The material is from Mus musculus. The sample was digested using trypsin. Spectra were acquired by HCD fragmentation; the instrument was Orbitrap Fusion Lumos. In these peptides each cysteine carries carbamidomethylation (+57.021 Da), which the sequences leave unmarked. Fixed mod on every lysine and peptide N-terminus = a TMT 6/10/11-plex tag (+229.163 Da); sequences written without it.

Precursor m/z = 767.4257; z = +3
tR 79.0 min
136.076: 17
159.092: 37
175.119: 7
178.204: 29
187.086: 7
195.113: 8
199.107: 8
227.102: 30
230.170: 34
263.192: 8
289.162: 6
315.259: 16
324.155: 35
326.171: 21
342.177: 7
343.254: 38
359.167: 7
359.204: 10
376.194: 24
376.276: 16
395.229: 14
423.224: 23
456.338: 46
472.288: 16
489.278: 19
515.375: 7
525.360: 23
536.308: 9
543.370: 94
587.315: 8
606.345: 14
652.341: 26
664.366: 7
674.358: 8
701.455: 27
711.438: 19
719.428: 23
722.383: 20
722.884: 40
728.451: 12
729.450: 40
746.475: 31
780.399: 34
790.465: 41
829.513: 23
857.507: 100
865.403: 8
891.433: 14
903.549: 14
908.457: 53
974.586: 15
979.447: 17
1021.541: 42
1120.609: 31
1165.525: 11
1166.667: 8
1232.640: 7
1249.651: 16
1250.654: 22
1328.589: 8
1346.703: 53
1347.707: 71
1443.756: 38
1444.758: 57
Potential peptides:
1) IISWQPPEVIQQYLSGGR, 99%
Modified residues: only the fixed ones
Chemical formula: C103[13C]4H167N26[15N]O29
Monoisotopic mass: 2299.2528 Da
Precursor error: +1.1 ppm
Bonds covered: 16 of 17
Protein: SEC14-like protein 2 (Sec14l2, Q99J08)
Residues: 71-88
Neutral mass: 2299.255 Da
Assignments: b5 (857.507) | b3 (543.370) | y12 M+1 (1347.707) | y13 M+1 (1444.758) | y8 (908.457) | y12 (1346.703) | b2 (456.338) | y9 (1021.541) | b4 (729.450) | b1 (343.254) | y13 (1443.756) | W immonium (159.092) | internal PPE (324.155) | intact tag (230.170) | y7 (780.399) | y10 (1120.609) | internal PE (227.102) | a4 (701.455) | y6 (652.341) | y4 (376.194) | a5 (829.513) | internal PPEV (423.224) | b3-H2O (525.360) | y11 M+1 (1250.654) | internal PEV (326.171) | y13 2+ (722.383) | b4-H2O (711.438) | y5 (489.278) | Y immonium (136.076) | a1 (315.259) | y11 (1249.651) | y8-NH3 (891.433) | internal PPEVI (536.308) | internal PP (195.113) | internal PE-CO (199.107) | y1 (175.119) | internal PPEVIQ (664.366) | y4-NH3 (359.167) | a3 (515.375) | y3 (289.162)